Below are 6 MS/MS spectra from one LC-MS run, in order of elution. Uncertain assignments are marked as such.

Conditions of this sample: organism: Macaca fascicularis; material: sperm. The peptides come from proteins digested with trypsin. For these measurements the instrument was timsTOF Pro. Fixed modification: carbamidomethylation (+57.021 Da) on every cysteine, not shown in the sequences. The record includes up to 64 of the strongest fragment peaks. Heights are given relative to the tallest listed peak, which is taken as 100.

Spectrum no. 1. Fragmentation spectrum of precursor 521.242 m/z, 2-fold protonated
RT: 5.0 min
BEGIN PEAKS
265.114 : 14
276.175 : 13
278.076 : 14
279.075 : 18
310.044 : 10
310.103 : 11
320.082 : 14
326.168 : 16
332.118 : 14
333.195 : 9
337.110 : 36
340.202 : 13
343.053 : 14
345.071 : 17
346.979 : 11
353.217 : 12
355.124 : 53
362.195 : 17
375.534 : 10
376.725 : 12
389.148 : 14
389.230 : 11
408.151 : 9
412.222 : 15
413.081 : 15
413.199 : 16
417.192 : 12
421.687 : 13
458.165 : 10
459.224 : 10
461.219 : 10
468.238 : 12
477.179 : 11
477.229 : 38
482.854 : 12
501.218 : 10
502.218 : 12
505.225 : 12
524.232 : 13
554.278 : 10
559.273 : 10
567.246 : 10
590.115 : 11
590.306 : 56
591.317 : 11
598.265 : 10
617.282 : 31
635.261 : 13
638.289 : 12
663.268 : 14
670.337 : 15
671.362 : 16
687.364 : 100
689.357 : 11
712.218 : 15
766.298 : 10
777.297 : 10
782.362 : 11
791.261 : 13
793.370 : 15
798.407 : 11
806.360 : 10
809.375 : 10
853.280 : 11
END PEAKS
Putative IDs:
  EN(-17.03)QPLDSQK, probability 0.45
  ENQ(-17.03)PLDSQK, probability 0.25
  something unlisted, probability 0.30
The doubt is over which residue is modified.
Identified fragments (best match): 477.229: y4, 590.306: y5, 687.364: y6, 355.124: b3, 459.224: y4-H2O, 670.337: y6-NH3, 798.407: y7-NH3, 337.110: b3-H2O, 663.268: b6-NH3, 326.168: PLD internal

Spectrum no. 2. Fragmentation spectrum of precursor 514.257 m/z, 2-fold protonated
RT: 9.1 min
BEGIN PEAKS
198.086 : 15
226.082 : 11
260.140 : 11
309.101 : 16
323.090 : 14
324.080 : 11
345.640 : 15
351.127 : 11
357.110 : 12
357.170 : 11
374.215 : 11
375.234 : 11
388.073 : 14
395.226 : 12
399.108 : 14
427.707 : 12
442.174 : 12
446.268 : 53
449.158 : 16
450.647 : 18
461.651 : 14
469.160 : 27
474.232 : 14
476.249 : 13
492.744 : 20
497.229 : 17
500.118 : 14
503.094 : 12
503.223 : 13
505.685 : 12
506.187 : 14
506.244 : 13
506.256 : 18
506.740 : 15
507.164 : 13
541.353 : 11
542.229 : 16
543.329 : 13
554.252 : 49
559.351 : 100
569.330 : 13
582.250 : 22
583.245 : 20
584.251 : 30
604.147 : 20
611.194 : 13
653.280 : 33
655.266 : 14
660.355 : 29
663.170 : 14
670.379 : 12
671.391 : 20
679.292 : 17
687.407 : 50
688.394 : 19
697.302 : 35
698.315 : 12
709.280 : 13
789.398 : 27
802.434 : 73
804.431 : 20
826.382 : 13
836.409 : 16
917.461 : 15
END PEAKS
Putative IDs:
  QD(-18.01)DQLAVTR, probability 0.70
  something unlisted, probability 0.30
Identified fragments: 375.234: y3, 446.268: y4, 559.351: y5, 687.407: y6, 802.434: y7, 226.082: b2, 469.160: b4, 582.250: b5, 653.280: b6, 670.379: y6-NH3, 323.090: b3-H2O, 324.080: b3-NH3, 198.086: a2, 554.252: a5, 357.170: DQL internal

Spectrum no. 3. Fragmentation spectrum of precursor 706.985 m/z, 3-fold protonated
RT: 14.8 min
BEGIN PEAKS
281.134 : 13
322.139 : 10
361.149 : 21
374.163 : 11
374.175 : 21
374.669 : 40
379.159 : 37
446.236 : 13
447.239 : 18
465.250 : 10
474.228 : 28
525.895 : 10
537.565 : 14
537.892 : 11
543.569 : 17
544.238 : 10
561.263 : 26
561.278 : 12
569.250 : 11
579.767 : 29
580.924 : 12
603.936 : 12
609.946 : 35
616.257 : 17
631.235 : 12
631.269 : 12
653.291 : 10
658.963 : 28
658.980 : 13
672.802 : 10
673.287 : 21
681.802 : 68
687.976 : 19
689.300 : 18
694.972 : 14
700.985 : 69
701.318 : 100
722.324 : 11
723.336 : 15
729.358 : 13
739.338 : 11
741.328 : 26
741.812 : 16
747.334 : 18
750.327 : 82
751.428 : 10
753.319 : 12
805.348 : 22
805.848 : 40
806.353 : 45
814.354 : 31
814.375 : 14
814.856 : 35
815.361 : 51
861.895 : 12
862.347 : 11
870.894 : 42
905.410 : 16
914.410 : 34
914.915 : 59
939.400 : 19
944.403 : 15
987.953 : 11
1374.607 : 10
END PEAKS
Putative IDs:
  GSFSIQHTYHVDAN(+0.98)DRDR, probability 0.90
Identified fragments: 446.236: y3, 561.278: y4, 281.134: y4^2, 747.334: y6, 374.175: y6^2, 862.347: y7, 631.269: y10^2, 681.802: y11^2, 750.327: y12^2, 814.354: y13^2, 870.894: y14^2, 914.410: y15^2, 609.946: y15^3, 987.953: y16^2, 687.976: y17^3, 379.159: b4, 579.767: b10^2, 722.324: b13^2, 544.238: y4-NH3, 944.403: y8-NH3, 672.802: y11-H2O^2, 673.287: y11-NH3^2, 741.328: y12-H2O^2, 741.812: y12-NH3^2, 805.348: y13-H2O^2, 805.848: y13-NH3^2, 861.895: y14-H2O^2, 905.410: y15-H2O^2, 361.149: b4-H2O, 474.228: b5-H2O, 739.338: b7-H2O, 700.985: prec-H2O^3, 701.318: prec-NH3^3, 322.139: SFS internal, 806.353: y13-NH3^2 iso1, 814.856: y13^2 iso1, 815.361: y13^2 iso2, 914.915: y15^2 iso1

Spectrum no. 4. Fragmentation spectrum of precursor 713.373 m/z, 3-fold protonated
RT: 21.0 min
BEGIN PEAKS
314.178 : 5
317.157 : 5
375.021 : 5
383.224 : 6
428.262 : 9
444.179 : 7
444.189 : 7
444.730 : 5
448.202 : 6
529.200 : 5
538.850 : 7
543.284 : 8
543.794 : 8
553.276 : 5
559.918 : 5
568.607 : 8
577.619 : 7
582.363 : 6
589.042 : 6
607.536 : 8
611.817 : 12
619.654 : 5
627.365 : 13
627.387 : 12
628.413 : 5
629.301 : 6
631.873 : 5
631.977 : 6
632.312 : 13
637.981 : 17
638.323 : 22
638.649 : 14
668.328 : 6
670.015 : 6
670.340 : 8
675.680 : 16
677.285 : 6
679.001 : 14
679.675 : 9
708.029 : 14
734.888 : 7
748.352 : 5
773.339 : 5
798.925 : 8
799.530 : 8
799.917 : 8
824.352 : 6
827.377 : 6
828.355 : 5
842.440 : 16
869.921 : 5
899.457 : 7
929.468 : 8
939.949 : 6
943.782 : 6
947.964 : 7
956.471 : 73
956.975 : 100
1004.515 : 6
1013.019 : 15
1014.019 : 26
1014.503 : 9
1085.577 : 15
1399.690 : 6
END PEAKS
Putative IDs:
  LLGGNSQFVHPSHHPEIIR, probability 0.99
Identified fragments: 627.387: y5, 1085.577: y9, 543.284: y9^2, 611.817: y10^2, 734.888: y12^2, 798.925: y13^2, 842.440: y14^2, 899.457: y15^2, 956.471: y17^2, 1013.019: y18^2, 675.680: y18^3, 670.340: b7, 947.964: y17-NH3^2, 1004.515: y18-NH3^2, 956.975: y17^2 iso1

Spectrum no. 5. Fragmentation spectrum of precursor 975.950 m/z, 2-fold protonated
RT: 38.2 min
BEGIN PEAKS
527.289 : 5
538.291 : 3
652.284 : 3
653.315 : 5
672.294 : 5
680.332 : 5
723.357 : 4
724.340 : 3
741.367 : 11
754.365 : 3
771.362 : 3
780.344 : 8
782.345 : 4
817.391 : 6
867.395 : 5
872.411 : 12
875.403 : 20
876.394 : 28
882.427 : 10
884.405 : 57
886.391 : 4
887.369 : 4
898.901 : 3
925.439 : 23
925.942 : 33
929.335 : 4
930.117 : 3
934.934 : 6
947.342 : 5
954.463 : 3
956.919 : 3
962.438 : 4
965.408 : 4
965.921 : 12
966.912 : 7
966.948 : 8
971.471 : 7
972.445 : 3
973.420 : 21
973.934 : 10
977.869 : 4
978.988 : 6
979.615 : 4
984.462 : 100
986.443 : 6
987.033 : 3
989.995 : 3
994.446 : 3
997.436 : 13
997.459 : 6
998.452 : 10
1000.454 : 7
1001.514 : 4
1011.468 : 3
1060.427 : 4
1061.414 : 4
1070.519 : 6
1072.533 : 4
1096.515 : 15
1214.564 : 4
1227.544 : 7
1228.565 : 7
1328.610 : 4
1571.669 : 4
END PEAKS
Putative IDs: unassigned

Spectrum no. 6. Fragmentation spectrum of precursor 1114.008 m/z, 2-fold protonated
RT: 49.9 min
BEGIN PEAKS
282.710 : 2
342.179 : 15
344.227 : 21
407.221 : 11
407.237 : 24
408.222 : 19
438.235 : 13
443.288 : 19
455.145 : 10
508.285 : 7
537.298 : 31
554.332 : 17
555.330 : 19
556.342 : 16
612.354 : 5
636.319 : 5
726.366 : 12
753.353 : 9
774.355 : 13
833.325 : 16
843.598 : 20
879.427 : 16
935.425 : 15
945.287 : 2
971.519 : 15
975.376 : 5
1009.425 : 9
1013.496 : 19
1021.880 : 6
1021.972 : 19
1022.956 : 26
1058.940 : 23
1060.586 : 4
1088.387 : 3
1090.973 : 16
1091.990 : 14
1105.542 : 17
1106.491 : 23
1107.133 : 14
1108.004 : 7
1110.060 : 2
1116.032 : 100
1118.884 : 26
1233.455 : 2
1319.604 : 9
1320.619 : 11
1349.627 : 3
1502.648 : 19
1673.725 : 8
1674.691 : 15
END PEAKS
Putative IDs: no peptide assigned